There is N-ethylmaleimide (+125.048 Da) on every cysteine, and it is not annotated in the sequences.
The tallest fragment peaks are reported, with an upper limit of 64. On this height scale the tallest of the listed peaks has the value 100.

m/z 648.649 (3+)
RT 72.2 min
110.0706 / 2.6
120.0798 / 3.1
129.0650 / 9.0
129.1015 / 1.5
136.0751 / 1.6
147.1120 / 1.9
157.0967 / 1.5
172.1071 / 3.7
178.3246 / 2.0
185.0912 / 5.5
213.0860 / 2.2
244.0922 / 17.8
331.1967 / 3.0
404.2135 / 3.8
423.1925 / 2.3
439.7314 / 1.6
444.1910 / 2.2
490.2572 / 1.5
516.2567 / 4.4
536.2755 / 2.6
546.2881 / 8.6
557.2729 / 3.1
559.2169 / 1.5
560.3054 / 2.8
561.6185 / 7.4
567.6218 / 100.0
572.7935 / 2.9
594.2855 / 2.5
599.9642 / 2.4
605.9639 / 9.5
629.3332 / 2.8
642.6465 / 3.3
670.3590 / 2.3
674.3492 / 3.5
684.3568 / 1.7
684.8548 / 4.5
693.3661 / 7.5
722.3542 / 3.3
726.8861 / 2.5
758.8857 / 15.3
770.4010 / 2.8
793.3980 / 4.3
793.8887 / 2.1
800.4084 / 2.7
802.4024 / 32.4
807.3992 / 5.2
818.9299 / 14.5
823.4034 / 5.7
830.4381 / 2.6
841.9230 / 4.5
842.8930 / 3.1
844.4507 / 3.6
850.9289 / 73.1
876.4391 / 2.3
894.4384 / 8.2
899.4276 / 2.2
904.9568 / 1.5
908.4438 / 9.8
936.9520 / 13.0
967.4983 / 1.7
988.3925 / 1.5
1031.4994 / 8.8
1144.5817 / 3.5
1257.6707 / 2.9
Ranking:
1. AGDPSMQLLHATWLM[Oxidation]EK	0.99
Chemical formula: C85H134N22O26S2 | Theoretical neutral mass: 1942.9281 Da | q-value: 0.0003 | Stretches of unproven order: M15-E16
Peaks accounted for:
147.11,y1
423.19,y3
536.28,y4
722.35,y5
823.40,y6
894.44,y7
1031.50,y8
516.26,y8++
1144.58,y9
572.79,y9++
1257.67,y10
629.33,y10++
693.37,y11++
758.89,y12++
802.40,y13++
850.93,y14++
567.62,y14+++
908.44,y15++
605.96,y15+++
936.95,y16++
129.07,b2
244.09,b3
559.22,b6
899.43,b16++
129.10,y1-H2O
830.44,y7-CH4SO
876.44,y7-H2O
967.50,y8-CH4SO
684.36,y11-H2O++
684.85,y11-NH3++
726.89,y12-CH4SO++
770.40,y13-CH4SO++
793.40,y13-H2O++
793.89,y13-NH3++
818.93,y14-CH4SO++
841.92,y14-H2O++
904.96,y16-CH4SO++
642.65,precursor-H2O+++
157.10,internal PS-CO
185.09,internal PS
213.09,internal DP
444.19,internal PSMQ
557.27,internal PSMQL
670.36,internal PSMQLL
110.07,H immonium

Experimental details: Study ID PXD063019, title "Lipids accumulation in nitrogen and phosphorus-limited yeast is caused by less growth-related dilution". Species listed for the study: Yarrowia lipolytica and Rhodotorula toruloides. Sample details: strain: IFO0880; material: cells; method: label-free data-dependent acquisition, Orbitrap Fusion Lumos. The sample was digested using trypsin. MS2 fragmentation method: HCD.